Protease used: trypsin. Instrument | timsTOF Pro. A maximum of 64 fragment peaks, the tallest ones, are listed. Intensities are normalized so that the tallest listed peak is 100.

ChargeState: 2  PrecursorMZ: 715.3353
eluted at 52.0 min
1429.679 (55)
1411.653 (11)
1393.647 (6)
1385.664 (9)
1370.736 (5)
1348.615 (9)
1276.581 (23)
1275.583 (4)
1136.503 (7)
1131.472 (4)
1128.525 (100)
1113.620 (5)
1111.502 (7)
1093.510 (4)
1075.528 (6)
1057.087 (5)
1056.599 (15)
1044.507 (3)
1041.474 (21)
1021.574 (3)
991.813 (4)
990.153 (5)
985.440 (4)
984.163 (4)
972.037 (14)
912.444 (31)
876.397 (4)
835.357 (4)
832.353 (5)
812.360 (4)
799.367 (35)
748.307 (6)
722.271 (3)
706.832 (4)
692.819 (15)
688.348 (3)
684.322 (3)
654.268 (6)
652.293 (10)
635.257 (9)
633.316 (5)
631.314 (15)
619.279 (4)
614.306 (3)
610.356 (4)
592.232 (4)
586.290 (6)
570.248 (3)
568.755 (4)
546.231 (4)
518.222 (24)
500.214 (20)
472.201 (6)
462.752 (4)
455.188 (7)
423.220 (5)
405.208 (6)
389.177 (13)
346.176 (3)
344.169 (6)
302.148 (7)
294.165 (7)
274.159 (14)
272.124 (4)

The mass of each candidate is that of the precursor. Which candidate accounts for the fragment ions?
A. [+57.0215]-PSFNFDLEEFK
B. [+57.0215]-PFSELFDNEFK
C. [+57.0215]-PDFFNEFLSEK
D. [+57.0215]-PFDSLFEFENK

It's B: [+57.0215]-PFSELFDNEFK.

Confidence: 0.90
Explained peaks: 274.159 is a2, 302.148 is b2, 389.177 is b3, 405.208 is y3-H2O, 423.220 is y3, 500.214 is b4-H2O, 518.222 is b4, 631.314 is b5, 635.257 is y5-NH3, 652.293 is y5, 706.832 is parent-NH3^2, 799.367 is y6, 912.444 is y7, 1041.474 is y8, 1111.502 is y9-NH3, 1128.525 is y9, 1136.503 is b9, 1275.583 is y10